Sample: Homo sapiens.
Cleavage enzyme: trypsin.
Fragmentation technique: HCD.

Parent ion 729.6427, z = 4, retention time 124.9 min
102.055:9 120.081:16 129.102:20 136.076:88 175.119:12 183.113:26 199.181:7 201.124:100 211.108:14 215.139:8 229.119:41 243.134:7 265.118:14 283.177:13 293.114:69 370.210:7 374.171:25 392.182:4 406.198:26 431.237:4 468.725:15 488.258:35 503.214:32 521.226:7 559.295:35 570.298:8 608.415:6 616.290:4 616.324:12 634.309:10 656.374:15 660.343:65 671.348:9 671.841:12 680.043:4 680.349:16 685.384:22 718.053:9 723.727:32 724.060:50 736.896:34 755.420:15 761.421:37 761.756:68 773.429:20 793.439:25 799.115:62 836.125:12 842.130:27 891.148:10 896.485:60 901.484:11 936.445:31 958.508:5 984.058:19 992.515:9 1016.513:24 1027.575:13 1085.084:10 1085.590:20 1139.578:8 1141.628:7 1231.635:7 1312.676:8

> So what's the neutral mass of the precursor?
Using (m/z − 1.00728) × 4, the mass is 2914.542 Da.

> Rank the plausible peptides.
  EVYELLDSPGKVLLQSKDQITAGNAAR, high, 99%

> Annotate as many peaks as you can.
201.124: a_2 | 136.076: immonium Y | 293.114: YE internal | 761.756: y_22^3+ iso1 | 660.343: y_7 | 799.115: y_23^3+ | 896.485: y_25^3+ | 724.060: y_21^3+ iso1 | 229.119: b_2 | 761.421: y_22^3+ | 559.295: y_6 | 488.258: y_5 | 736.896: y_14^2+ | 723.727: y_21^3+ | 503.214: b_4-H2O | 842.130: y_24^3+ | 406.198: YEL internal | 374.171: b_3-H2O | 793.439: y_15^2+ | 1016.513: y_10 | 685.384: y_20^3+ | 773.429: y_8 | 1085.590: y_21^2+ iso1 | 984.058: y_19^2+ | 680.349: y_13^2+ | 755.420: y_8-H2O | 656.374: y_19^3+ | 265.118: YE-CO internal | 211.108: b_2-H2O | 1027.575: y_20^2+ | 283.177: PGK internal | 175.119: y_1 | 671.841: y_13-NH3^2+ | 901.484: y_9 | 1085.084: y_21^2+ | 634.309: b_5 | 671.348: y_13-H2O^2+ | 102.055: a_1 | 1312.676: b_12-H2O | 215.139: IT internal | 243.134: EL internal | 521.226: b_4 | 1141.628: y_22^2+ | 370.210: SPGK internal | 608.415: PGKVLL internal | 392.182: b_3 | 431.237: y_4

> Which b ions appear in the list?
b2, b3, b4 and b5.

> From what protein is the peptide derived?
Bifunctional phosphoribosylaminoimidazole carboxylase/phosphoribosylaminoimidazole succinocarboxamide synthetase (PAICS, P22234), residues 20 to 46.

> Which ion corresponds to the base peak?
m/z 201.124, ion a_2, the first 2 residues (EV), charge 1+, minus CO.